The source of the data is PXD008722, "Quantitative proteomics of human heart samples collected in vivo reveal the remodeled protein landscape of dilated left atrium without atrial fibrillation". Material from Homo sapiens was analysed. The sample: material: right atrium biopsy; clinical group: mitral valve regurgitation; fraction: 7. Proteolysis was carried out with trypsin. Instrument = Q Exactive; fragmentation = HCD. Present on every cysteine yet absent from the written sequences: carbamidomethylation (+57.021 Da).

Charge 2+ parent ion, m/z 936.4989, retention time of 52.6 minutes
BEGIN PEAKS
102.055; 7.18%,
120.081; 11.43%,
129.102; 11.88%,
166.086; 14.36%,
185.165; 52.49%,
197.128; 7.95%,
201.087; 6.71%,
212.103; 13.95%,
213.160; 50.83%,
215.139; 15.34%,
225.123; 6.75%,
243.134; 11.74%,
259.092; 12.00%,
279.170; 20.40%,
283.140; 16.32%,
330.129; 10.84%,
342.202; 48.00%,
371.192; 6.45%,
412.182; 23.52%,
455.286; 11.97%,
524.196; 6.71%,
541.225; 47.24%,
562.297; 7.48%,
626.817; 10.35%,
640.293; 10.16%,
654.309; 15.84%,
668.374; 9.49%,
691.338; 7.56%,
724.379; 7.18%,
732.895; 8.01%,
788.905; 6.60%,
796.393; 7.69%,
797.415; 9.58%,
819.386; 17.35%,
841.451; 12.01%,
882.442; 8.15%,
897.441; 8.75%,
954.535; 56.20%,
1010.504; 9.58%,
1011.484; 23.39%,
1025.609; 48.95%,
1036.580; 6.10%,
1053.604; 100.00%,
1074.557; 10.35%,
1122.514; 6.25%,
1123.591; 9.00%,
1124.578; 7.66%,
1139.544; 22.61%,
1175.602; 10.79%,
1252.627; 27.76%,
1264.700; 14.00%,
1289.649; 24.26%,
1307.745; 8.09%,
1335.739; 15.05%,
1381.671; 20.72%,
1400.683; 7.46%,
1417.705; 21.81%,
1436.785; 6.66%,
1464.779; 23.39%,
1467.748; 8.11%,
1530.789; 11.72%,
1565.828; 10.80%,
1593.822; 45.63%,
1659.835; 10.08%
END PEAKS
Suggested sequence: LVELQNTRVPNAEEIF
Chance of being right: 99%
Other candidates: none
Calculated mass: 1870.9789 Da; Explained intensity: 80%; Backbone bonds with an ion: 13 of 15; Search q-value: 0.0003; Order taken from the database: L1-V2, P10-N11
Peak labels:
166.086	y1
279.170	y2
819.386	y7
1074.557	y9
1175.602	y10
1289.649	y11
1417.705	y12
1530.789	y13
1659.835	y14
213.160	b2
342.202	b3
455.286	b4
954.535	b8
1053.604	b9
1264.700	b11
1335.739	b12
668.374	b12^2
1464.779	b13
732.895	b13^2
1593.822	b14
797.415	b14^2
1400.683	y12-17
1036.580	b9-17
724.379	b13-17^2
788.905	b14-17^2
185.165	a2
1025.609	a9
1307.745	a12
1436.785	a13
1565.828	a14
197.128	internal VP
201.087	internal AE
212.103	internal PN
215.139	internal EL-28
225.123	internal EL-18
243.134	internal EL
259.092	internal EE
283.140	internal PNA
330.129	internal AEE
371.192	internal ELQ
412.182	internal PNAE
541.225	internal PNAEE
654.309	internal PNAEEI
102.055	imm(E)
120.081	imm(F)